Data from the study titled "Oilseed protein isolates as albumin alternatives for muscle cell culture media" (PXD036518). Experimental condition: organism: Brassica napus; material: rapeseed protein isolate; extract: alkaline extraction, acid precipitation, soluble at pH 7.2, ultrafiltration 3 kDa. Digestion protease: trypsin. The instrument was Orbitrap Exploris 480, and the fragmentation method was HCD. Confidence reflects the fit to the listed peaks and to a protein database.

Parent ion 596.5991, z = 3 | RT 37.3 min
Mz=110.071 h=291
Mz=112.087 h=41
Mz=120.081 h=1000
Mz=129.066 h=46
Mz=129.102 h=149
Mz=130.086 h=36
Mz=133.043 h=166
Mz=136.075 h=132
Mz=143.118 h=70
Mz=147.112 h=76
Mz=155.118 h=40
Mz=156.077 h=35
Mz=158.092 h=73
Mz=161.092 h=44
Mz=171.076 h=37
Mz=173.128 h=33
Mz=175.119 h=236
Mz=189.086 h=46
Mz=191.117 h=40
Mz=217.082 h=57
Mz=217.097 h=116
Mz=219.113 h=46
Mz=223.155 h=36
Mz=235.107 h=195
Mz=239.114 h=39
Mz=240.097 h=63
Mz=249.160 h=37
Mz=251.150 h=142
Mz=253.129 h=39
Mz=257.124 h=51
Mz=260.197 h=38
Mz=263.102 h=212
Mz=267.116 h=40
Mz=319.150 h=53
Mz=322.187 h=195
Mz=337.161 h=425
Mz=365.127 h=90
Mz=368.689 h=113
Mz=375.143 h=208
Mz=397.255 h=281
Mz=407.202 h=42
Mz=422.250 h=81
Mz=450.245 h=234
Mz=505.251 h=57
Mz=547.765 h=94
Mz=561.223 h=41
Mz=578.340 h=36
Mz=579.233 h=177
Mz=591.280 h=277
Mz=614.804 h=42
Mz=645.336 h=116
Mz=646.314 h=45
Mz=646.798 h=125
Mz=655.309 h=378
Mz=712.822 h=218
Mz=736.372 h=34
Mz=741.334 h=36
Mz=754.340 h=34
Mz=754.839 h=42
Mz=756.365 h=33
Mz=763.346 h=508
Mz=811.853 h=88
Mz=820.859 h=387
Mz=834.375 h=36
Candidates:
* FDTDQSGSVDREEFR (prob. 99%)
Calculated monoisotopic mass: 1786.7758 Da | Mass error: -0.2 ppm | Neutral mass: 1786.775 Da | Residues the ladder does not order: G7-D10, R11-E13
Fragment annotation:
112.087,immonium R-NH3
120.081,immonium F
158.092,y1-NH3
175.119,y1
189.086,DT-CO internal
217.082,DT internal
235.107,a2
263.102,b2
322.187,y2
368.689,y5++
547.765,y9++
591.280,y10++
646.798,y11-NH3++
655.309,y11++
712.822,y12++
736.372,y5
754.340,y13-H2O++
754.839,y13-NH3++
763.346,y13++
811.853,y14-H2O++
820.859,y14++
834.375,y6-NH3